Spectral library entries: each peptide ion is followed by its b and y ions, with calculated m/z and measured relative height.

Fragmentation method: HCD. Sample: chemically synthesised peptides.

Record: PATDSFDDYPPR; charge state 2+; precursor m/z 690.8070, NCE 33
169.10 <58> = b2
175.12 <47> = y1
270.14 <34> = b3
272.17 <7> = y2
369.22 <43> = y3
385.17 <17> = b4
472.20 <5> = b5
532.29 <100> = y4
734.30 <3> = b7
762.34 <20> = y6
849.33 <4> = b8
909.41 <24> = y7
996.44 <53> = y8
1111.47 <35> = y9
1212.52 <75> = y10
1283.55 <61> = y11

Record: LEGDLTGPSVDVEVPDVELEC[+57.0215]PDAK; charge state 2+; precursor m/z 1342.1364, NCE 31
147.11 <2> = y1
218.15 <14> = y2
243.13 <3> = b2
300.16 <4> = b3
333.18 <3> = y3
415.18 <21> = b4
430.23 <30> = y4
528.27 <7> = b5
590.26 <25> = y5
629.31 <14> = b6
686.33 <12> = y12^2
686.34 <12> = b7
719.30 <14> = y6
783.39 <14> = b8
800.38 <1> = y14^2
832.39 <14> = y7
870.42 <6> = b9
907.43 <3> = y16^2
961.43 <21> = y8
969.49 <11> = b10
999.47 <5> = y18^2
1027.98 <5> = y19^2
1060.50 <14> = y9
1078.51 <3> = y20^2
1084.52 <6> = b11
1175.52 <5> = y10
1183.58 <4> = b12
1272.58 <100> = y11
1312.63 <5> = b13
1371.65 <20> = y12
1411.70 <6> = b14
1500.69 <20> = y13
1508.75 <1> = b15
1599.76 <9> = y14
1623.77 <1> = b16
1714.78 <20> = y15
1722.84 <1> = b17
1813.85 <5> = y16
1964.97 <1> = b19
1997.94 <7> = y18

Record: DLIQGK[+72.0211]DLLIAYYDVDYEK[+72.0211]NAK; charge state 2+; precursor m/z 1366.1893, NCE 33
147.11 <5> = y1
218.15 <15> = y2
229.12 <80> = b2
332.19 <44> = y3
342.20 <65> = b3
470.26 <13> = b4
527.28 <15> = b5
532.31 <81> = y4
661.35 <47> = y5
727.40 <37> = b6
824.41 <100> = y6
842.43 <34> = b7
939.44 <53> = y7
955.51 <49> = b8
1038.51 <35> = y8
1068.59 <21> = b9
1153.54 <39> = y9
1316.60 <49> = y10
1479.66 <60> = y11
1550.70 <92> = y12
1663.79 <35> = y13
1776.87 <17> = y14